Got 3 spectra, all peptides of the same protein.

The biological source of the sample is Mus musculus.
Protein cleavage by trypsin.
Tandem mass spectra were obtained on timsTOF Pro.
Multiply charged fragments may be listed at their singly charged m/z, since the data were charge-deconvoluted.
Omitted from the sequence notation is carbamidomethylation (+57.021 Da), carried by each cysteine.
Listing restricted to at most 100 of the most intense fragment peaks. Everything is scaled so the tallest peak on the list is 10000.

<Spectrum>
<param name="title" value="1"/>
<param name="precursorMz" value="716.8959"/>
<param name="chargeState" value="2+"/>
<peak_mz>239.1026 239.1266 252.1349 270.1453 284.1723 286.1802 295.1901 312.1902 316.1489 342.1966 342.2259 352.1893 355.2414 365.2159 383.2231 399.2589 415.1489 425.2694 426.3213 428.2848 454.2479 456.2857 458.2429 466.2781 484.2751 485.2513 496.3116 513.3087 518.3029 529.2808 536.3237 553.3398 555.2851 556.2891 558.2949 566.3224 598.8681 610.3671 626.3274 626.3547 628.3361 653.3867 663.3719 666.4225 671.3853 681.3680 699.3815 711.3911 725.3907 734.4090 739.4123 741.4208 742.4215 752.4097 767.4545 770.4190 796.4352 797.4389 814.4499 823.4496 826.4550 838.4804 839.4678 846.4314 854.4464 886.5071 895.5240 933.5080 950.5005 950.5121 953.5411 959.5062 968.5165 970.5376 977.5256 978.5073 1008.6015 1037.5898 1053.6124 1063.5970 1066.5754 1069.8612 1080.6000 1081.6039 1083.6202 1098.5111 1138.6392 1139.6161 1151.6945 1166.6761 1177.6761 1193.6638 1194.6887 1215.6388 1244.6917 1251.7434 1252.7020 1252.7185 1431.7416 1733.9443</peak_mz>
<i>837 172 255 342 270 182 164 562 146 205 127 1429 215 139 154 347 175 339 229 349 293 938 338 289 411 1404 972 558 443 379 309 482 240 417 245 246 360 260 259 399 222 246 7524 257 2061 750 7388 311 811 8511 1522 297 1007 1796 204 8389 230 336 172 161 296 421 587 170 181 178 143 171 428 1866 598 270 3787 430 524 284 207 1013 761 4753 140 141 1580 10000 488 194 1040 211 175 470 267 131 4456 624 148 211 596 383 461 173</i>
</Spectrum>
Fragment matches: {"y2 +GY": 239.10, "y3 +I": 352.19, "y5 +TL": 566.32, "y6 +P": 663.37, "y7 +A": 734.41, "y9 +GW": 977.53, "b4": 456.29, "b5 +G": 513.31, "b6 +W": 699.38, "b7 +A": 770.42, "b9 +PT": 968.52, "b10 +L": 1081.60, "b11 +I": 1194.69, "b12(2+) +G": 626.35, "y9-H2O": 959.51, "y11-H2O": 1244.69, "b6-H2O": 681.37, "b7-H2O": 752.41, "b9-H2O": 950.51, "b10-H2O": 1063.60, "b11-NH3": 1177.68, "a4": 428.28, "a6": 671.39, "a7": 742.42, "a10": 1053.61, "int APT-H2O": 252.13, "int APT": 270.15, "int PTL": 312.19, "int LAK(+86.04)": 399.26, "int K(+86.04)GW": 458.24, "int AK(+86.04)GW": 529.28}
What it could be: {"GLAK(+86.04)GWAPTLIGY": "strong"}

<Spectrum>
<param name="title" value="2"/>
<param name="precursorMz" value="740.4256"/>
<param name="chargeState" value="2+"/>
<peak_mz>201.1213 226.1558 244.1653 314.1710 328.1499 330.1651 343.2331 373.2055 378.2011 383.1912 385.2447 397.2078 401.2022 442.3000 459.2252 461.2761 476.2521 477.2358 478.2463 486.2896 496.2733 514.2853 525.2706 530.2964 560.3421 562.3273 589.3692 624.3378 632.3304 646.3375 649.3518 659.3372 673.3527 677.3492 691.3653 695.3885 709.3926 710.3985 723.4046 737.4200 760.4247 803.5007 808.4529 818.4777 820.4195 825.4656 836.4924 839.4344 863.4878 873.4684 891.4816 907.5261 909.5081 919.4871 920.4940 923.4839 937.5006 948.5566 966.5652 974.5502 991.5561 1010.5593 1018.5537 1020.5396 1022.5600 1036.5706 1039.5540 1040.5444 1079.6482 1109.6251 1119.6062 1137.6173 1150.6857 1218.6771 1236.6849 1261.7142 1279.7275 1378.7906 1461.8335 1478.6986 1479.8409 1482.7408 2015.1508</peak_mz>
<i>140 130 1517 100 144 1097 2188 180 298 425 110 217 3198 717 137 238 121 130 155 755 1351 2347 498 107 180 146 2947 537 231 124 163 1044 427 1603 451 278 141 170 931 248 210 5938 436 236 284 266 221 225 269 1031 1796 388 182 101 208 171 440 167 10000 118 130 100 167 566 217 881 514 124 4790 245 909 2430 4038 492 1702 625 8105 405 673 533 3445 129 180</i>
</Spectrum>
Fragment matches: {"y2 +PK": 244.17, "y3 +V": 343.23, "y4 +V": 442.30, "y5 +F": 589.37, "y6 +K(+86.04)": 803.50, "y7 +Y": 966.57, "y8 +L": 1079.65, "y9 +A": 1150.69, "y10 +E": 1279.73, "y11 +V": 1378.79, "b2 +TV": 201.12, "b3 +E": 330.17, "b4 +A": 401.20, "b5 +L": 514.29, "b6 +Y": 677.35, "b7 +K(+86.04)": 891.48, "b9 +FV": 1137.62, "b10 +V": 1236.68, "y2-H2O": 226.16, "y10-H2O": 1261.71, "b4-H2O": 383.19, "b5-H2O": 496.27, "b6-H2O": 659.34, "b7-H2O": 873.47, "b8-H2O": 1020.54, "b9-H2O": 1119.61, "b10-H2O": 1218.68, "a4": 373.21, "a5": 486.29, "a6": 649.35, "a7": 863.49, "a9": 1109.63, "parent": 1479.84, "int EAL": 314.17, "int YK(+86.04)": 378.20, "int K(+86.04)FV": 461.28, "int EALY": 477.24, "int YK(+86.04)F": 525.27, "int K(+86.04)FVV": 560.34, "int YK(+86.04)FV": 624.34}
What it could be: {"TVEALYK(+86.04)FVVPK": "strong"}

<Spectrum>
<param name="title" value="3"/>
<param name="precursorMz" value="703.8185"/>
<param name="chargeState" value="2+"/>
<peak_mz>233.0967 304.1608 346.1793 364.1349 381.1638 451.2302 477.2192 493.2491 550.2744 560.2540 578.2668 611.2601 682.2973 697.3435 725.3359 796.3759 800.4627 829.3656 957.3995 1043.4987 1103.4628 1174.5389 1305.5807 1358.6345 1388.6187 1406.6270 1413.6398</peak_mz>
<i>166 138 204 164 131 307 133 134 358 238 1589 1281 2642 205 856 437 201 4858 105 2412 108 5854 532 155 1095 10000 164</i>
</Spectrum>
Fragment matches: {"y2 +ER": 304.16, "y3 +F": 451.23, "y4 +C": 611.26, "y5 +A": 682.30, "y6 +F": 829.37, "y7 +K(+86.04)": 1043.50, "y8 +M": 1174.54, "y9 +M": 1305.58, "b2 +TM": 233.10, "b3 +M": 364.13, "b4 +K(+86.04)": 578.27, "b5 +F": 725.34, "b6 +A": 796.38, "b8 +CF": 1103.46, "b4-H2O": 560.25, "a4": 550.27, "a5": 697.34, "parent": 1406.63, "int MK(+86.04)": 346.18, "int MMK(+86.04)": 477.22, "int MK(+86.04)F": 493.25}
What it could be: {"TMMK(+86.04)FACFER": "strong"}

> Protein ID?
Solute carrier family 25 member 3 (Slc25a3, Q8VEM8).

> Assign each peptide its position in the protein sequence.
GLAKGWAPTLIGY (113-125), TMMKFACFER (226-235), TVEALYKFVVPK (236-247).

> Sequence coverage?
Sequence coverage: 35/357 residues, 10%.